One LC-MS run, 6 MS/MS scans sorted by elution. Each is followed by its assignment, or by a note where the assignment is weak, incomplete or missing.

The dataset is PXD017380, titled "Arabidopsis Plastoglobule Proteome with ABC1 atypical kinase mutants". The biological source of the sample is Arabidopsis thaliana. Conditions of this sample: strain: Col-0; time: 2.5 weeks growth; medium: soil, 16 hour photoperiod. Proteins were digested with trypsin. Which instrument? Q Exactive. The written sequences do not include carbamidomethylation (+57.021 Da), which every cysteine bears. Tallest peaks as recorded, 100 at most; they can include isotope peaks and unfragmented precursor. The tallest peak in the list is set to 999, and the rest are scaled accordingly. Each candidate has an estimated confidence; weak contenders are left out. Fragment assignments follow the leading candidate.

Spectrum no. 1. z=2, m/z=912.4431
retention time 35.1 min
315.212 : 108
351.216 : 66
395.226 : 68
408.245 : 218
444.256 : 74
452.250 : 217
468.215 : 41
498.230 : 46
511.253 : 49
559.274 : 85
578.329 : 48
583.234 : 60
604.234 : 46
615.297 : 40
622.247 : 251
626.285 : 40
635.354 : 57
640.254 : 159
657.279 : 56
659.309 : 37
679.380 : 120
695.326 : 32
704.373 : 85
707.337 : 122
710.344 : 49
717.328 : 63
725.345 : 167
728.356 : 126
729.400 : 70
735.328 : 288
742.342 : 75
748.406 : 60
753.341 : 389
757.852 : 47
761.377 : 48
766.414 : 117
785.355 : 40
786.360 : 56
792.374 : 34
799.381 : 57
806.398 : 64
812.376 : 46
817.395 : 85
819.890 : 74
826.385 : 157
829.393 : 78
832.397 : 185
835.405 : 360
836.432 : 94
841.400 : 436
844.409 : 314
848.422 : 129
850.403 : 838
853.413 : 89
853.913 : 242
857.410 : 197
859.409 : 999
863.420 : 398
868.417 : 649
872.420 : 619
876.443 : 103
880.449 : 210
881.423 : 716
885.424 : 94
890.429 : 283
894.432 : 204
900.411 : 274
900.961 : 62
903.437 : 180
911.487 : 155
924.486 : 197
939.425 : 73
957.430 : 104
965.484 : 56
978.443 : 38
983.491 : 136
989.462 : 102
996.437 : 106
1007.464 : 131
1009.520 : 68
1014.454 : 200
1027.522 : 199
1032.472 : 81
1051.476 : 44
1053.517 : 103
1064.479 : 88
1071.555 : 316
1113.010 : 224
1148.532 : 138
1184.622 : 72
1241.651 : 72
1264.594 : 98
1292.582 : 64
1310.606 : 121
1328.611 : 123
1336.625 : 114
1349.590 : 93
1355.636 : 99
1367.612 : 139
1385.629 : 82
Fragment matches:
753.34: b(7)
1071.56: y(11)
735.33: b(7)-18
900.41: b(8)
622.25: b(6)-18
452.25: y(4)
924.49: y(10)
903.44: parent-18^2
725.35: a(7)
640.25: b(6)
679.38: y(7)
766.41: y(8)
957.43: b(9)
1355.64: b(14)-17
939.43: b(9)-18
1184.62: y(12)
1241.65: y(13)
395.23: y(3)
748.41: y(8)-18
583.23: b(5)
Peptide candidates: {"SKVEDGIFGTSGGIGFTK plus an aluminium ion in place of three protons (+23.958 Da), site not determined": 0.90}

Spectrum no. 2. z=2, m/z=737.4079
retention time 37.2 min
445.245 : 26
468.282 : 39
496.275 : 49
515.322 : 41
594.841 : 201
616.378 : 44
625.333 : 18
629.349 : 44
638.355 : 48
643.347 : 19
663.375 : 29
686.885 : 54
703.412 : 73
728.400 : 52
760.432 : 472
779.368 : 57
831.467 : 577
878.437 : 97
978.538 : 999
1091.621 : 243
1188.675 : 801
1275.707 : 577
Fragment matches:
978.54: y(10)
1188.68: y(12)
831.47: y(9)
1275.71: y(13)
760.43: y(8)
1091.62: y(11)
594.84: y(12)^2
703.41: y(7)
686.89: y(14)^2
728.40: parent-18^2
496.28: b(5)
638.36: y(13)^2
629.35: y(13)-18^2
616.38: y(6)
468.28: a(5)
445.25: int. SPIF
643.35: b(6)
625.33: b(6)-18
Peptide candidates: {"TPSPIFAGSTGGLLR": 0.99}
Modifications: none
Order not fixed by the main ion series: T10-R15

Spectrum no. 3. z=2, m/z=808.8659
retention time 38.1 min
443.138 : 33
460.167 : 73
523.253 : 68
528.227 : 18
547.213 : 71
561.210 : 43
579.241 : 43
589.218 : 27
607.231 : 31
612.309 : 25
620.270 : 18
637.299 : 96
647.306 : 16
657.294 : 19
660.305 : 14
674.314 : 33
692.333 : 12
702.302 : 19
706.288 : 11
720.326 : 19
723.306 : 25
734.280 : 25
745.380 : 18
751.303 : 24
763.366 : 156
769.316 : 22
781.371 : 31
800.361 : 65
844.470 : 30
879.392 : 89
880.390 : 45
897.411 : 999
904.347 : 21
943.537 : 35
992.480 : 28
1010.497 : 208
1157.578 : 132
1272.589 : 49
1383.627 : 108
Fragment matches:
897.41: y(8)
1010.50: y(9)
1157.58: y(10)
1383.63: y(12)-18
637.30: y(6)
879.39: y(8)-18
460.17: b(4)
547.21: int. PYNGD
523.25: y(5)
800.36: y(7)
1272.59: y(11)
880.39: y(8)-18 M+1
579.24: a(5)
443.14: b(4)-17
607.23: b(5)
992.48: y(9)-18
589.22: b(5)-18
702.30: b(6)-18
720.33: b(6)
620.27: y(6)-17
Peptide candidates: {"TNT[+27.9949]DFLPYNGDGFK": 0.45, "[+27.9949]-TNTDFLPYNGDGFK": 0.30, "T[+27.9949]NTDFLPYNGDGFK": 0.15}
These differ only in where the modification sits.

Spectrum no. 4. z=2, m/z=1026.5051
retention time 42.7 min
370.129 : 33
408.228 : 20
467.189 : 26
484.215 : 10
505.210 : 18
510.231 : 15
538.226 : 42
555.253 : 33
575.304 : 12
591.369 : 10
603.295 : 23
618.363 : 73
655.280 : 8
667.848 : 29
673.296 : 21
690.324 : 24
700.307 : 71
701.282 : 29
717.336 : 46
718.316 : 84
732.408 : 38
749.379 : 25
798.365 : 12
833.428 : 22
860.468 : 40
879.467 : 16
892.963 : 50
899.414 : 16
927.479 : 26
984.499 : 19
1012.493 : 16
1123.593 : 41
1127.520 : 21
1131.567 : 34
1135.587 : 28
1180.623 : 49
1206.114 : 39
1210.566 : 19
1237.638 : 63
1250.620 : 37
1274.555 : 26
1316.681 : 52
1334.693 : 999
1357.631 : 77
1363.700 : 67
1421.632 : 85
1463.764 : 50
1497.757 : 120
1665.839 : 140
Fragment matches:
1334.69: y(13)
1665.84: y(16)
1497.76: y(14)
718.32: b(8)
618.36: y(6)
700.31: b(8)-18
1237.64: y(12)
1180.62: y(11)
538.23: b(7)-17
1123.59: y(10)
732.41: y(7)
555.25: b(7)
370.13: b(5)-17
701.28: b(8)-17
667.85: y(13)^2
467.19: b(6)-17
749.38: y(14)^2
690.32: a(8)
603.30: int. PFFNP
833.43: y(16)^2
408.23: y(4)
879.47: y(8)
484.22: b(6)
Peptide candidates: {"AGSGNPAYPGGPFFNPLGFGK": 0.99}
Modifications: none
Order not fixed by the main ion series: A1-N5, P12-F13, P16-L17, G18-K21

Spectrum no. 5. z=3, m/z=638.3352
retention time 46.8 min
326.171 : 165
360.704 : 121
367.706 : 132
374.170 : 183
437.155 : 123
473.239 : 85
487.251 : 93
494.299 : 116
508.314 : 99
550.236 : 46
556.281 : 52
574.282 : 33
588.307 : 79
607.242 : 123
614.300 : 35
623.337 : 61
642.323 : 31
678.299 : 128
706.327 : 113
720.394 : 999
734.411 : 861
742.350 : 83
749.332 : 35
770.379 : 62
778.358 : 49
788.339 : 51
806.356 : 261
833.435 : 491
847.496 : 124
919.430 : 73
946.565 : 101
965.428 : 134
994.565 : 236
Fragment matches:
734.41: y(6)
806.36: b(8)
994.57: y(8)
374.17: int. PEF
367.71: y(6)^2
678.30: b(6)
847.50: y(7)
437.16: b(3)
508.31: y(4)
588.31: int. PEFLT
919.43: b(9)
788.34: b(8)-18
778.36: a(8)
550.24: b(4)
614.30: b(6)-64
749.33: b(7)
Peptide candidates: {"W[+31.9898]AM[+15.9949]LGAAGIFIPEFLTK": 0.85}
Modifications: dioxidation on W1 and oxidation on M3
Order not fixed by the main ion series: W1-M3, G5-A6, P12-E13, F14-K17

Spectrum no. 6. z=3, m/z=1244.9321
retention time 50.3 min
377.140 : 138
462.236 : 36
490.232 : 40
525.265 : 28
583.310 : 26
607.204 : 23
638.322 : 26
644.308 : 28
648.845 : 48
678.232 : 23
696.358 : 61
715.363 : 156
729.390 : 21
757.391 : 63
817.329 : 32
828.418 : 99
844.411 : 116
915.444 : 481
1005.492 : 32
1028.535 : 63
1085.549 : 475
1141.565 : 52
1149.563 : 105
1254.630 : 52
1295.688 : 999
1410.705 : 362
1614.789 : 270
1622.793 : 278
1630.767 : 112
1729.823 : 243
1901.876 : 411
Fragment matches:
1295.69: y(12)
915.44: b(9)
1085.55: y(10)
1410.71: y(13)
1614.79: y(15)
715.36: y(6)
377.14: b(3)
844.41: y(7)
1630.77: b(16)-18
828.42: b(8)
1028.54: y(9)
757.39: b(7)
490.23: b(4)
462.24: a(4)
644.31: b(6)
583.31: y(5)-17
729.39: a(7)
Peptide candidates: {"GEW[+3.9949]LPGLASPDYLTGSLAGDNGFDPLGLAEDPENLK": 0.40}